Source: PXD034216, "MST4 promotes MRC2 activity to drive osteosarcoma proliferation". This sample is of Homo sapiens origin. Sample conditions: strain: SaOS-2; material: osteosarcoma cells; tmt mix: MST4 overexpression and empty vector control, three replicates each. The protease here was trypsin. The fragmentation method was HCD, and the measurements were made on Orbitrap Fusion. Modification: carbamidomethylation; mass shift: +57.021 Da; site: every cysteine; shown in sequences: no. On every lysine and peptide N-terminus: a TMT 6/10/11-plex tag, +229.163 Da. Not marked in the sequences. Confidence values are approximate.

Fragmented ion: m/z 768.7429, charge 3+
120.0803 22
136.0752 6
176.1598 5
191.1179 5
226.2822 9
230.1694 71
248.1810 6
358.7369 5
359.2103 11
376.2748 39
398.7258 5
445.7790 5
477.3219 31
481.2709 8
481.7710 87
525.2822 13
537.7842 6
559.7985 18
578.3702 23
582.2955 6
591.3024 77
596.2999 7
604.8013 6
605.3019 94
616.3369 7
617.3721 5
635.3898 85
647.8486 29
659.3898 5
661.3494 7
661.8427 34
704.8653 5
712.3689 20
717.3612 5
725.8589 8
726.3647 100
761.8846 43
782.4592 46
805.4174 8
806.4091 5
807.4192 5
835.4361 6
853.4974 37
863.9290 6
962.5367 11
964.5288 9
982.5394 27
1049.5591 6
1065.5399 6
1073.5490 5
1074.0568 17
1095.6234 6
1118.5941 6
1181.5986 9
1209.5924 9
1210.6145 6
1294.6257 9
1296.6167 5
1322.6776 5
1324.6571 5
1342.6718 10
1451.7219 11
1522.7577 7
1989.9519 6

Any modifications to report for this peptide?
Nope.

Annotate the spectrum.
y1 +K 376.2748; y2 +T 477.3219; y3 +T 578.3702; y4 +G 635.3898; y5 +F 782.4592; y6 +A 853.4974; y7 +E 982.5394; y8 +I 1095.6234; y10 +SC 1342.6718; b1 +E 359.2103; b2^2 +K 358.7369; b4 +MD 962.5367; b4^2 481.7710; b5 +S 1049.5591; b5^2 525.2822; b6 +C 1209.5924; b6^2 605.3019; b7 +I 1322.6776; b7^2 661.8427; b8 +E 1451.7219; b8^2 726.3647; b9 +A 1522.7577; b9^2 761.8846; b11^2 +FG 863.9290; y4-H2O 617.3721; y7-H2O 964.5288; y10-H2O 1324.6571; b6-H2O^2 596.2999; b8-H2O^2 717.3612; a6 1181.5986; imm(F) 120.0803; whole tag 230.1694

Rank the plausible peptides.
EKMDSCIEAFGTTK 99%

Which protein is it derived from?
DNA-directed RNA polymerase I subunit RPA49 (POLR1E, Q9GZS1), residues 133 to 146.

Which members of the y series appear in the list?
y1, y2, y3, y4, y5, y6, y7, y8 and y10.

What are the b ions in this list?
b1, b2, b4, b5, b6, b7, b8, b9 and b11.